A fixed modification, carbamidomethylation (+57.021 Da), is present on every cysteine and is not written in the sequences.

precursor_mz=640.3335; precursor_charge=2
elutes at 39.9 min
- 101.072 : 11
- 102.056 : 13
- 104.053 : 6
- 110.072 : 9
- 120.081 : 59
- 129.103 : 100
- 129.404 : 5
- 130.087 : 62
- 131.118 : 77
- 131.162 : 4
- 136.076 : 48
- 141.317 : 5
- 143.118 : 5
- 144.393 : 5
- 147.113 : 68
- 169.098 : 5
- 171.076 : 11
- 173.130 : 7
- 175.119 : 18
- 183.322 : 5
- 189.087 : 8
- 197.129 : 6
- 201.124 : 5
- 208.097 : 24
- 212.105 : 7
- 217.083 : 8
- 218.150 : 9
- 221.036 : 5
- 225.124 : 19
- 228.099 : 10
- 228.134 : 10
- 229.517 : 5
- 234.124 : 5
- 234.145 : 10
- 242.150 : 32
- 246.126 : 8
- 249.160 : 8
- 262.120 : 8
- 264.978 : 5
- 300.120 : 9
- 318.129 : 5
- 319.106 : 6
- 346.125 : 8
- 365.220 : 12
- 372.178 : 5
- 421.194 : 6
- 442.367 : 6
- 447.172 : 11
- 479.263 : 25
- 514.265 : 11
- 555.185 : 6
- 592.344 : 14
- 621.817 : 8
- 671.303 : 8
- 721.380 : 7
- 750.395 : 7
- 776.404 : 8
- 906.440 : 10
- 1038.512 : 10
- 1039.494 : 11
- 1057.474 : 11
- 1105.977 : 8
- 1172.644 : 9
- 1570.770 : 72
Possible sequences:
* LQTSEEINFAK: 99%
Precursor error: +5.4 ppm
Bonds covered: 7 of 10
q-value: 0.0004
Measured neutral mass: 1278.652 Da
Order taken from the database: L1-Q2, T3-E5
Matched peaks:
101.072  imm Q
102.056  imm E
120.081  imm F
129.103  y1-H2O
130.087  y1-NH3
147.113  y1
201.124  y2-NH3
218.150  y2
225.124  b2-NH3
242.150  b2
300.120  internal TSE-H2O
318.129  internal TSE
346.125  internal SEE
365.220  y3
372.178  internal EEI
447.172  internal TSEE
479.263  y4
592.344  y5
721.380  y6
1038.512  y9

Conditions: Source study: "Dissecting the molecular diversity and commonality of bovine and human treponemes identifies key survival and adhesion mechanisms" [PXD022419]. Sample conditions: material: cell pellet. Proteins were digested with trypsin. The data come from Q Exactive.